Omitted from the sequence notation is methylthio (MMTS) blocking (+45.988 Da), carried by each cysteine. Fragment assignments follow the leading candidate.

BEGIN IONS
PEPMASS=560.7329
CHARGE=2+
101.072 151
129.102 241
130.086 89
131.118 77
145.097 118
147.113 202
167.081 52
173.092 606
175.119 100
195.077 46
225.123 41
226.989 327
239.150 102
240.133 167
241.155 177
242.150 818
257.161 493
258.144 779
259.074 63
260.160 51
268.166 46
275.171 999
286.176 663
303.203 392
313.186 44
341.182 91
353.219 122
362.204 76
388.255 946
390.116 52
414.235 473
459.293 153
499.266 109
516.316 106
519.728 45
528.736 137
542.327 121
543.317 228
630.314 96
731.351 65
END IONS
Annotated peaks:
147.11 y1
362.20 y3
499.27 y4
731.35 y6
259.07 b2
390.12 b3
129.10 y1-H2O
130.09 y1-NH3
195.08 b2-CH4SO
528.74 parent-CH4SO++
101.07 imm(Q)
Interpretation: (pyro)-QM(ox)MTMHNTK
Chance of being right: 0.50
Other candidates: (pyro)-QMM(ox)TMHNTK, 0.40
Localization is not certain.
Protein match: ATP synthase F(0) complex subunit a (MT-ATP6, P00846)
Species: Homo sapiens

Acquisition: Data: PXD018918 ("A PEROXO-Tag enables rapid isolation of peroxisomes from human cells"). The sample was obtained from Homo sapiens. Conditions of this sample: strain: HEK293T; material: whole-cell lysate; extract: none (whole-cell digest); pool: Control-PEROXO and HA-PEROXO cells combined, high pH fractionated. Digest: trypsin. What were the spectra measured on? Q Exactive HF-X.